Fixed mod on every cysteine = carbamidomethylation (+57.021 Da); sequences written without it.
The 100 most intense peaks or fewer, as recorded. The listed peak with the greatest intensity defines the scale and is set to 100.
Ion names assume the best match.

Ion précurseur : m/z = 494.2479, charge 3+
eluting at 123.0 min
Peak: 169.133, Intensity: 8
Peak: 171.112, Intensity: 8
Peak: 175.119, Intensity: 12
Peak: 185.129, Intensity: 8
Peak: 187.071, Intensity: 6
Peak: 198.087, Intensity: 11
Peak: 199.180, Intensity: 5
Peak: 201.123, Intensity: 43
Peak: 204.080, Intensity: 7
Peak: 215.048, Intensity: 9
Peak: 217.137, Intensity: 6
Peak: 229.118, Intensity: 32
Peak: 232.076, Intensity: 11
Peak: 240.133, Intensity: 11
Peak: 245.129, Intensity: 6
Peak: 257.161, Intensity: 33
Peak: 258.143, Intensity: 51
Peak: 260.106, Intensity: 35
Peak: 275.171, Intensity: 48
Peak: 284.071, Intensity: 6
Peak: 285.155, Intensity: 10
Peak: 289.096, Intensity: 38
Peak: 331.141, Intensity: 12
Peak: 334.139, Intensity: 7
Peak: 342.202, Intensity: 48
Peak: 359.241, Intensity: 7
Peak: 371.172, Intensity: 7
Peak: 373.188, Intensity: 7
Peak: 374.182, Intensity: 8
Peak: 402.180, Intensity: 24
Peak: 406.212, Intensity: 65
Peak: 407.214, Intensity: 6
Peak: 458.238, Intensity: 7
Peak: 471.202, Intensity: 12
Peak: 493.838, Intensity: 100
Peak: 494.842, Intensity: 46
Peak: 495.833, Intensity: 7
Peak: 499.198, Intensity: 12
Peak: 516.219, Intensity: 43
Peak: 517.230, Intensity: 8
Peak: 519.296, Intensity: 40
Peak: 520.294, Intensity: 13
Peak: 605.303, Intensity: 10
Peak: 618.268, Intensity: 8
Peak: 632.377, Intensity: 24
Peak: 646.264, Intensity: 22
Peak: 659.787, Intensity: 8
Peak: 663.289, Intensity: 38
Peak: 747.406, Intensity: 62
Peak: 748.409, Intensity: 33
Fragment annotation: y2 +QK at 275.171, y3 +M at 406.212, y4 +L at 519.296, y5 +L at 632.377, y6 +D at 747.406, b2 +AC at 232.076, b3 +G at 289.096, b4 +L at 402.180, b5 +N at 516.219, b6 +F at 663.289, y2-H2O at 257.161, y2-NH3 at 258.143, b5-NH3 at 499.198, b6-NH3 at 646.264, a2 at 204.080, a4 at 374.182, int GL at 171.112, int AD at 187.071, int DL-CO at 201.123, int LM-CO at 217.137, int DL at 229.118, int LM at 245.129, int MQ at 260.106, int GLN at 285.155, int CGL at 331.141, int FAD at 334.139, int DLL at 342.202, int LMQ at 373.188, y3 13C at 407.214, y6 13C at 748.409
Proposed peptide: ACGLNFADLLMQK
Estimated confidence: almost certain
Lower-ranked matches: none
Formula: C64H105N17O19S2
Monoisotopic mass: 1479.7214 Da
Mass error: +0.3 ppm
Explained intensity: 72%
Cleavages seen: 10 of 12
Observed mass: 1479.722 Da

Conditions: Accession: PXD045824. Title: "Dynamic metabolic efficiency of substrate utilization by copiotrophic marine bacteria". Species listed for the study: Alteromonas macleodii and Ruegeria pomeroyi DSS-3. Sample details: strain: DSS-3; material: cells; medium: acetate. The digestion used trypsin. Instrument for these spectra: Orbitrap Fusion.